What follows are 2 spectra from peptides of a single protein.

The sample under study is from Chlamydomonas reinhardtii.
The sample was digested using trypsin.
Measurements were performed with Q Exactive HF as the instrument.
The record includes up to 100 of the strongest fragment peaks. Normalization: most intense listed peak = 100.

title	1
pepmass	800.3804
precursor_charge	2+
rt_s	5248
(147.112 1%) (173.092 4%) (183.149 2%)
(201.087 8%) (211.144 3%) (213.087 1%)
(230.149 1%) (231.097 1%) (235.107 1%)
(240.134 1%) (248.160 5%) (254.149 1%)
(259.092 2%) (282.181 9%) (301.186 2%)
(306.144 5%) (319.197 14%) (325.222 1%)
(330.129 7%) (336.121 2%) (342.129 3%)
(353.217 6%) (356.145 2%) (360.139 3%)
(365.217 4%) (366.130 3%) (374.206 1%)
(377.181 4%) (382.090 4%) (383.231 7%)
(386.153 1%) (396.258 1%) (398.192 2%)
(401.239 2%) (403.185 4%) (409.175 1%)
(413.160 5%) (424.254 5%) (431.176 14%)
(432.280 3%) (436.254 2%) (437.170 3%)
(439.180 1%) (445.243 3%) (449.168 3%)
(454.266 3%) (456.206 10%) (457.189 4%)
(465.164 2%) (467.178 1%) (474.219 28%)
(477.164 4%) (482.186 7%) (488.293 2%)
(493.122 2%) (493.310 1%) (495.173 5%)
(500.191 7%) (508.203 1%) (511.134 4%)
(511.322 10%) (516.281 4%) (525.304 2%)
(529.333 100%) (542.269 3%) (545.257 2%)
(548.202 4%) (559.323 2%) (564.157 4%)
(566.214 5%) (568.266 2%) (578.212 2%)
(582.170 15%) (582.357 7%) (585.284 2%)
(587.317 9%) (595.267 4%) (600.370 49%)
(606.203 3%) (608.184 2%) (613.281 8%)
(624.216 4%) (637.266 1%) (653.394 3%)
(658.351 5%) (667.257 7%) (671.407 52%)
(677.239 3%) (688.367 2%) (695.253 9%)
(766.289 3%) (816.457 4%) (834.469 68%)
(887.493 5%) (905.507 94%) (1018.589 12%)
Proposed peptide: AEETC[Trioxidation]LAYAAPLATK
Estimated confidence: highly likely
Annotated peaks: 147.112: y1, 248.160: y2, 319.197: y3, 432.280: y4, 529.333: y5, 600.370: y6, 671.407: y7, 834.469: y8, 905.507: y9, 1018.589: y10, 201.087: b2, 330.129: b3, 431.176: b4, 582.170: b5, 695.253: b6, 766.289: b7, 230.149: y2-H2O, 301.186: y3-H2O, 511.322: y5-H2O, 582.357: y6-H2O, 653.394: y7-H2O, 816.457: y8-H2O, 887.493: y9-H2O, 564.157: b5-H2O, 677.239: b6-H2O, 173.092: a2, 403.185: a4, 667.257: a6, 183.149: int. PL-CO, 211.144: int. PL, 213.087: int. ET-H2O, 231.097: int. ET, 235.107: int. AY, 240.134: int. AAP, 259.092: int. EE, 282.181: int. APL, 306.144: int. AYA, 336.121: int. C[Trioxidation]LA, 342.129: int. EET-H2O, 353.217: int. AAPL, 360.139: int. EET, 366.130: int. TC[Trioxidation]L, 377.181: int. AYAA, 382.090: int. ETC[Trioxidation], 383.231: int. PLAT, 437.170: int. TC[Trioxidation]LA, 495.173: int. ETC[Trioxidation]L, 511.134: int. EETC[Trioxidation]

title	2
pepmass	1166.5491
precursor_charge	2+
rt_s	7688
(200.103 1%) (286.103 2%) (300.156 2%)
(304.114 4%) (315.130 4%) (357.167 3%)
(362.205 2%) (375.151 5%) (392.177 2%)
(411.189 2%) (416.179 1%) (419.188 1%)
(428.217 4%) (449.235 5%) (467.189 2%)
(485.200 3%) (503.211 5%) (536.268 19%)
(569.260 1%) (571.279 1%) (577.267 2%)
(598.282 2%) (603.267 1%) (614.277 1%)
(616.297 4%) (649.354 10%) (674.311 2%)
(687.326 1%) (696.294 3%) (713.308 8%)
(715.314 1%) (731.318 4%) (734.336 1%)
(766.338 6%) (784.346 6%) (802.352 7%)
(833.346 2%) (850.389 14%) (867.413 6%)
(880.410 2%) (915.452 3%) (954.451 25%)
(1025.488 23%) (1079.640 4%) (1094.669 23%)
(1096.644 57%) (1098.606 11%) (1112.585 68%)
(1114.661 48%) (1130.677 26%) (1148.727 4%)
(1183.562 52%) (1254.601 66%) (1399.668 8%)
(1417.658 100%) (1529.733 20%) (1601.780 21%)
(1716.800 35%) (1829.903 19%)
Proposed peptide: STDAQLDALYAASASW[Dioxidation]LSSSQK
Estimated confidence: highly likely
Annotated peaks: 362.205: y3, 449.235: y4, 536.268: y5, 649.354: y6, 867.413: y7, 954.451: y8, 1025.488: y9, 1183.562: y11, 1254.601: y12, 1417.658: y13, 1601.780: y15, 1716.800: y16, 1829.903: y17, 304.114: b3, 375.151: b4, 503.211: b5, 616.297: b6, 731.318: b7, 802.352: b8, 915.452: b9, 850.389: y7-NH3, 1399.668: y13-H2O, 286.103: b3-H2O, 485.200: b5-H2O, 598.282: b6-H2O, 713.308: b7-H2O, 784.346: b8-H2O, 200.103: int. AQ, 300.156: int. LDA, 315.130: int. DAQ, 416.179: int. TDAQ, 428.217: int. DAQL

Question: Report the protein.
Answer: Uncharacterized protein (CHLRE_09g405500v5, A0A2K3DF70).

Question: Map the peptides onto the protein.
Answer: AEETCLAYAAPLATK (51-65), STDAQLDALYAASASWLSSSQK (76-97).

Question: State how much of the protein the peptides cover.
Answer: That is 37 of 255 residues, so 15%.